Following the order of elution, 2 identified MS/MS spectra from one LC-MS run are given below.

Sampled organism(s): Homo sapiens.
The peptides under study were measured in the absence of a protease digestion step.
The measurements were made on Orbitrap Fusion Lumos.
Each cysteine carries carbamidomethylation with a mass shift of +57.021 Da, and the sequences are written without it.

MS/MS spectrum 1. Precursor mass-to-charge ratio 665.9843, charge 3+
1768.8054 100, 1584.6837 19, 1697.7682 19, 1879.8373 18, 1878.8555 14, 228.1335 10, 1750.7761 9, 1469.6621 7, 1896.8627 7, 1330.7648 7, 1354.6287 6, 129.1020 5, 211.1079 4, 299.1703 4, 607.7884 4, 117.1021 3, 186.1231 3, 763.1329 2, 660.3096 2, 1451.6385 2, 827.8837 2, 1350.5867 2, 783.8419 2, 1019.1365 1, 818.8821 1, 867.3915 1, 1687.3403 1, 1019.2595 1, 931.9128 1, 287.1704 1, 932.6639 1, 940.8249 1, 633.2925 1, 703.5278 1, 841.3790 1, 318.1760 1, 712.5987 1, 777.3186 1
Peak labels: [(318.1760, "y3"), (1354.6287, "y14"), (1469.6621, "y15"), (1584.6837, "y16"), (1697.7682, "y17"), (1768.8054, "y18"), (1896.8627, "y19"), (228.1335, "b2"), (299.1703, "b3"), (1451.6385, "y15-H2O"), (783.8419, "y16-H2O 2+"), (1878.8555, "y19-H2O"), (1879.8373, "y19-NH3"), (211.1079, "b2-NH3"), (660.3096, "prec-NH3 3+"), (186.1231, "int. GK"), (287.1704, "int. TGK")]
First choice: VQALDDTERGSGGFGSTGKN, probability 0.90

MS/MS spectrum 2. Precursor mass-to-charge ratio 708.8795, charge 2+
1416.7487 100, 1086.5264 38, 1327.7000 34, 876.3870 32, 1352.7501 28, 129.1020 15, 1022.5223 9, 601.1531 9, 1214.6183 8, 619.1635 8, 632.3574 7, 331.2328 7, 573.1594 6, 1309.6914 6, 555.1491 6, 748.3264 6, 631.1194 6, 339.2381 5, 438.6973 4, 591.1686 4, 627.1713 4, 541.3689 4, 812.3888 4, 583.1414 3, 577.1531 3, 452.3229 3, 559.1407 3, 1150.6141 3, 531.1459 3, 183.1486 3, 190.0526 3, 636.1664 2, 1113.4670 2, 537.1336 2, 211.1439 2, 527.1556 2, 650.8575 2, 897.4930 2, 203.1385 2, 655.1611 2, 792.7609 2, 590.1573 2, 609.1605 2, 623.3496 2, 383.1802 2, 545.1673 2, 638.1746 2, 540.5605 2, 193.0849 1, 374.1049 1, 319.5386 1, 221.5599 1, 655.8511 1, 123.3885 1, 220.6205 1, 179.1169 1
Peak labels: [(203.1385, "y2"), (331.2328, "y3"), (541.3689, "y5"), (190.0526, "b1"), (748.3264, "b6"), (876.3870, "b7"), (438.6973, "b7 2+"), (1086.5264, "b9"), (1214.6183, "b10"), (1327.7000, "b11"), (812.3888, "b7-CH4SO"), (1022.5223, "b9-CH4SO"), (1150.6141, "b10-CH4SO"), (1309.6914, "b11-H2O"), (1416.7487, "prec"), (339.2381, "int. PIK"), (452.3229, "int. PIKL")]
First choice: [+42.0106]-M[+15.9949]DTSRVQPIKLA, probability 0.95